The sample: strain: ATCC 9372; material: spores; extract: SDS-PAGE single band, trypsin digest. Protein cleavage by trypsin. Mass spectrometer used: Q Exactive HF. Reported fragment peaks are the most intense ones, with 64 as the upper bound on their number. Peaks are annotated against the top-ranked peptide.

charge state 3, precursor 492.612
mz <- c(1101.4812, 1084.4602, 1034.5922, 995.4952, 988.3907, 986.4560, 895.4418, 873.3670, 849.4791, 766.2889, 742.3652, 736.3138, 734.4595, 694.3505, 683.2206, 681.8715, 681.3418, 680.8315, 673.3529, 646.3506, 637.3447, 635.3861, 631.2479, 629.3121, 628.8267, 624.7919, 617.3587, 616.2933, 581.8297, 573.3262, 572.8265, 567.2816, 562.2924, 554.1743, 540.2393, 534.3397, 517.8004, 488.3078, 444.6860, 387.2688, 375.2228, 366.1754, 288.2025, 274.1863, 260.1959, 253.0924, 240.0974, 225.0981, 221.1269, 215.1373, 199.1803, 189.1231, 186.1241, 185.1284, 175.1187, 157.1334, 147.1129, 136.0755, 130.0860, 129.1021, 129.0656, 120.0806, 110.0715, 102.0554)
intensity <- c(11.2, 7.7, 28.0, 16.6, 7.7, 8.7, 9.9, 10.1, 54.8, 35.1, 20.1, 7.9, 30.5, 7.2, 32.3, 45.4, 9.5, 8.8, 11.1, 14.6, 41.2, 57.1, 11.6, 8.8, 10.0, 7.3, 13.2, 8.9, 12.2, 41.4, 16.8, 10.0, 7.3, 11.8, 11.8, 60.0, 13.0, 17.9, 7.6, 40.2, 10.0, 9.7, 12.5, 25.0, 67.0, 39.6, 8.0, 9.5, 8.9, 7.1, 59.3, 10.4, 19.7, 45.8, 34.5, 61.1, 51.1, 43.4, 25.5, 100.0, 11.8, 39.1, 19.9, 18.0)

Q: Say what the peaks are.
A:
| m/z | ion |
|---|---|
| 102.06 | E immonium |
| 120.08 | F immonium |
| 157.13 | a2 |
| 175.12 | y1 |
| 185.13 | b2 |
| 186.12 | int GK |
| 274.19 | y2 |
| 387.27 | y3 |
| 517.80 | y9(2+) |
| 534.34 | y4 |
| 572.83 | y10-H2O(2+) |
| 573.33 | y10-NH3(2+) |
| 581.83 | y10(2+) |
| 635.39 | y5 |
| 637.34 | y11-H2O(2+) |
| 646.35 | y11(2+) |
| 673.35 | y12-NH3(2+) |
| 681.87 | y12(2+) |
| 734.46 | y6 |
| 742.37 | b7 |
| 849.48 | y7 |
| 1034.59 | y9 |

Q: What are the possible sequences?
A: {"LAEQGKDVTFLVR": "high"}
Apparently also in the isolation window: LIDHTNYELDIK, charge 3, m/z 491.92; its peaks: y1 147.11, y2 260.20, y3 375.22, y4 488.31, b6 694.35, b8 986.46, y8 995.50